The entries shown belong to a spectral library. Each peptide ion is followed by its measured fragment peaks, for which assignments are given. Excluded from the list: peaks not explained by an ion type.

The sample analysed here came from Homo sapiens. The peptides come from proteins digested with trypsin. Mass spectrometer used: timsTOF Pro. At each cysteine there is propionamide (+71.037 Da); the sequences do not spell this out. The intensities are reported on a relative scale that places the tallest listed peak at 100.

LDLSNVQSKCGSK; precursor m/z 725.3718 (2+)
291.166 19 y3
342.202 15 b3
465.215 30 y4
511.261 30 y9^2
554.782 48 y10^2
625.323 16 b6-NH3
680.334 42 y6
716.371 16 precursor-H2O^2
716.856 23 precursor-NH3^2
808.397 45 y7
907.464 45 y8
1021.517 38 y9
1108.544 59 y10
1221.624 100 y11
1336.656 61 y12
Confidence: very high